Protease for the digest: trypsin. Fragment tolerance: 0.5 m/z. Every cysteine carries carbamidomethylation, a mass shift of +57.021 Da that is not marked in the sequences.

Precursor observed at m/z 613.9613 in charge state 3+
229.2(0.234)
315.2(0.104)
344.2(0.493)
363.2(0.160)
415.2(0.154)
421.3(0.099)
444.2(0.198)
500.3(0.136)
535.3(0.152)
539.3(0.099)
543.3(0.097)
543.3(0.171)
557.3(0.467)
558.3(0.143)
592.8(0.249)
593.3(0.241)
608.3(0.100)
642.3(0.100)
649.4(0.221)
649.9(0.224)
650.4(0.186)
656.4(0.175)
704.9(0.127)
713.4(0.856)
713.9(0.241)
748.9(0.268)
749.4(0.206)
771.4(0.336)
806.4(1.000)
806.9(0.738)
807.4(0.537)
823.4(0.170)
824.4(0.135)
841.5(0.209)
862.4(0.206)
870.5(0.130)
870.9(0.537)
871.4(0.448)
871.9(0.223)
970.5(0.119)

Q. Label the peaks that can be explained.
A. 229.2 = b2; 344.2 = b3; 363.2 = y3; 415.2 = b4; 421.3 = y8²⁺; 500.3 = y4; 535.3 = y10²⁺; 539.3 = y5-H2O; 543.3 = b5; 557.3 = y5; 558.3 = y5 13C; 592.8 = y11²⁺ or b11²⁺; 608.3 = parent-H2O³⁺; 642.3 = b12²⁺; 649.4 = y12²⁺; 656.4 = y6 or b6; 713.4 = y7; 748.9 = y14²⁺; 771.4 = b7; 806.4 = y15²⁺; 823.4 = y8-H2O; 841.5 = y8; 870.5 = b8; 870.9 = y16²⁺; 970.5 = y9

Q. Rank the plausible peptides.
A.
1. VEDAQLDVEQGVGHTDK: near certain

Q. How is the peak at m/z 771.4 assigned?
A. The signal at m/z 771.4 corresponds to b7, namely the first 7 residues (VEDAQLD), charge 1+.

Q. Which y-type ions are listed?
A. y3, y4, y5, y7, y8, y9, y10, y12, y14, y15 and y16.

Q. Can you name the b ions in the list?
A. b2, b3, b4, b5, b7, b8 and b12.